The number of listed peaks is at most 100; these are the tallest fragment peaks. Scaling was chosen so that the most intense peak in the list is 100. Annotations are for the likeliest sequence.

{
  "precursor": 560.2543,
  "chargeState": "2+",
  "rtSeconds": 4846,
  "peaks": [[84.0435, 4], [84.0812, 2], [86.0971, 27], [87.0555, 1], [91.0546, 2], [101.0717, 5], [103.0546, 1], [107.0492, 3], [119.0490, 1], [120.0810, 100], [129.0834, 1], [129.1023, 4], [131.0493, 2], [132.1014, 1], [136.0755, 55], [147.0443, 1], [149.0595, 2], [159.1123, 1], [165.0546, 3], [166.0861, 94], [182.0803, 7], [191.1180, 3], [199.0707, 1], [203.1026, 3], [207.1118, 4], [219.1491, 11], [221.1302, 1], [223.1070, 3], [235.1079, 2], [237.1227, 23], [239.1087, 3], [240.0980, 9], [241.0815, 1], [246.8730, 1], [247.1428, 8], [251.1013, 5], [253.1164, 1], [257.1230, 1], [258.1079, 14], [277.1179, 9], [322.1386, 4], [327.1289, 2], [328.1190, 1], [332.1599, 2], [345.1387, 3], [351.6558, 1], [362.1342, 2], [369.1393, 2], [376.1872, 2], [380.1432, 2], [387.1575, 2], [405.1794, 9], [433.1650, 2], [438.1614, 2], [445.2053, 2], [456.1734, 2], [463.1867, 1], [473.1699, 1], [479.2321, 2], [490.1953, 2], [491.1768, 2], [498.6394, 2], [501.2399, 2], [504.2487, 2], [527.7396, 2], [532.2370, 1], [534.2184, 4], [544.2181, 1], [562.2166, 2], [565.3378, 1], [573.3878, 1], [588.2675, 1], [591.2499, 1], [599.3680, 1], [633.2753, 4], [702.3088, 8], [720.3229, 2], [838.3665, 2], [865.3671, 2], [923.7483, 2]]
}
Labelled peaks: {"imm E-H2O": 84.0435, "imm Q": 101.0717, "imm F": 120.0810, "imm Y": 136.0755, "y1": 166.0861, "internal YA-CO": 207.1118, "a2": 219.1491, "internal SY-CO": 223.1070, "internal YA": 235.1079, "y2": 237.1227, "internal EQ-H2O": 240.0980, "b2": 247.1428, "internal SY": 251.1013, "internal EQ": 258.1079, "internal FE": 277.1179, "internal SYA": 322.1386, "internal QES-H2O": 327.1289, "internal QES": 345.1387, "internal ESY-H2O": 362.1342, "b3": 376.1872, "internal ESY": 380.1432, "internal FEQ": 405.1794, "b4": 504.2487, "internal FEQE": 534.2184, "b5": 633.2753, "b6-H2O": 702.3088, "b6": 720.3229, "b7-H2O": 865.3671}
Candidate: VFEQESYAF [0.99]
Backbone bonds with an ion: 7 of 8 | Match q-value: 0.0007 | From protein: Protein PTHB1 (BBS9, Q3SYG4) | Location: 163-171 | Measured neutral mass: 1118.494 Da

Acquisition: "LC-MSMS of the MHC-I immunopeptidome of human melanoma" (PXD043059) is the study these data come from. This one is from Homo sapiens. The sample: extract: MHC class I immunoprecipitated peptides. No protease digestion was performed before the peptides were measured. These spectra were measured on orbitrap.